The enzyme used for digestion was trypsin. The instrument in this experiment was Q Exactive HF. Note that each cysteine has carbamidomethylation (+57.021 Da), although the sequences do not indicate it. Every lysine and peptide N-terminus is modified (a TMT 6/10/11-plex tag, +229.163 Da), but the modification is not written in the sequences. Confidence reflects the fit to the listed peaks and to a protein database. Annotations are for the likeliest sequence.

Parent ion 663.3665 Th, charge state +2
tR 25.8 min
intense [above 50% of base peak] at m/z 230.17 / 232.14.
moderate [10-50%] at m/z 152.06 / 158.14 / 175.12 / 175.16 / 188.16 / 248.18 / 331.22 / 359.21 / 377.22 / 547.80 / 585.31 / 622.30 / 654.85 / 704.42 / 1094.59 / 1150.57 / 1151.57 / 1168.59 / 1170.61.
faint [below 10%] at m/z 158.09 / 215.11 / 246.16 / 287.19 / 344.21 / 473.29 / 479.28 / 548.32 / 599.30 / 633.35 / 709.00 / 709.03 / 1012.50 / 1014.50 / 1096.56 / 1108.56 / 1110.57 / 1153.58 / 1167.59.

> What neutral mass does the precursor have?
It is 1324.718 Da, since (m/z − 1.00728) × 2 gives that value.

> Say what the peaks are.
y1 = 175.12; y2 = 232.14; y4 = 704.42; b1 = 287.19; b2 = 344.21; b4 = 622.30; b6 = 1094.59; b6^2 = 547.80; y1-NH3 = 158.09; y2-NH3 = 215.11; a3 = 479.28; precursor-NH3^2 = 654.85; intact tag = 230.17

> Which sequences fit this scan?
GGYDKDGR (near certain)

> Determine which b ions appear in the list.
b1, b2, b4 and b6.

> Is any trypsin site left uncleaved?
Yes; the enzyme missed 1, after K5.

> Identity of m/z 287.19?
m/z 287.19 is identified as b1, representing the first residue (G), charge 1+.

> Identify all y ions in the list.
y1, y2 and y4.